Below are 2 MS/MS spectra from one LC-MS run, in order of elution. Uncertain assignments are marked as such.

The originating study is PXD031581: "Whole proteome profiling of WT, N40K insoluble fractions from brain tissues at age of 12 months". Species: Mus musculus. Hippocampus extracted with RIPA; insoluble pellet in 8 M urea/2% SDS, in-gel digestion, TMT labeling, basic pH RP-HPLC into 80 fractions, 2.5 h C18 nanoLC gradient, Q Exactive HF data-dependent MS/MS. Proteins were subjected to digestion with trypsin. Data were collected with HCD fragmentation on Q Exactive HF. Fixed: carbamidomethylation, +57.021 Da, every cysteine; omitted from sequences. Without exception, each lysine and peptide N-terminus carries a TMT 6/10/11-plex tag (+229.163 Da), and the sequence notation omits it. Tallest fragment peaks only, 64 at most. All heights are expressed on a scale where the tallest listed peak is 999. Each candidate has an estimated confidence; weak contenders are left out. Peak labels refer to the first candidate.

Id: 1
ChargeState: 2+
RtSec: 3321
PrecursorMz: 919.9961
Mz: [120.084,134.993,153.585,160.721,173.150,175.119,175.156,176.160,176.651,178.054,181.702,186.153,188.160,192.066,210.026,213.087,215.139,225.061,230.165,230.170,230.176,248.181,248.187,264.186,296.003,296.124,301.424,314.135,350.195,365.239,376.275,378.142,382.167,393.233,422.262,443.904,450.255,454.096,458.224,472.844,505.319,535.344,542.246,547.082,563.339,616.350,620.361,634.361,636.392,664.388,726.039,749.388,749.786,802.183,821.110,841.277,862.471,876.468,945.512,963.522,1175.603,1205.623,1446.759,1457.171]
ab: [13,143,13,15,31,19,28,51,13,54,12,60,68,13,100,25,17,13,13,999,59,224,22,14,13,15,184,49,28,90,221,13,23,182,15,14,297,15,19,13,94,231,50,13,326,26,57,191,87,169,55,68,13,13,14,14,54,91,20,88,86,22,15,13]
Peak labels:
376.275	y1
505.319	y2
634.361	y3
749.388	y4
862.471	y5
963.522	y6
1175.603	y8
1446.759	y11
393.233	b1
450.255	b2
563.339	b3
664.388	b4
876.468	b6
1205.623	b9
616.350	y3-H2O
945.512	y6-H2O
365.239	a1
422.262	a2
535.344	a3
636.392	a4
213.087	int. PD
215.139	int. LT
296.124	int. TPD-H2O
314.135	int. TPD
542.246	int. PDTLD
230.170	intact tag
Peptide call: YGLTPDTLDEEK (99%)
Modifications: only the fixed ones
Source protein: Teneurin-2 (Tenm2, Q9WTS5)
Position in protein: 2671-2682
Precursor neutral mass: 1837.978 Da

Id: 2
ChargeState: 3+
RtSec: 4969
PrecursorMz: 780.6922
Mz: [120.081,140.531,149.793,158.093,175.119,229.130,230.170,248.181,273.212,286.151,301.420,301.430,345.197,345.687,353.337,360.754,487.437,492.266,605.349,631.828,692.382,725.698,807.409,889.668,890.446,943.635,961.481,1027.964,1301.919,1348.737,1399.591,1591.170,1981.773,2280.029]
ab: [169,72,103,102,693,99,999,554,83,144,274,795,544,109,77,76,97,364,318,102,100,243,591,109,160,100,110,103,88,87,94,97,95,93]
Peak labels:
175.119	y1
345.197	b1
492.266	b2
605.349	b3
692.382	b4
807.409	b5
158.093	y1-NH3
286.151	y2-H2O
890.446	b6-CH4SO
961.481	b7-CH4SO
120.081	Imm-F
230.170	intact tag
Peptide call: DFLSDM[+15.9949]AM[+15.9949]SEVDRFMER (55%) or DFLSDM[+15.9949]AMSEVDRFM[+15.9949]ER (20%) or DFLSDMAM[+15.9949]SEVDRFM[+15.9949]ER (10%) or something unlisted (15%)
Too few site-determining ions to place the modification firmly.
Source protein: Ras/Rap GTPase-activating protein SynGAP (Syngap1, F6SEU4)
Position in protein: 463-479
Precursor neutral mass: 2339.055 Da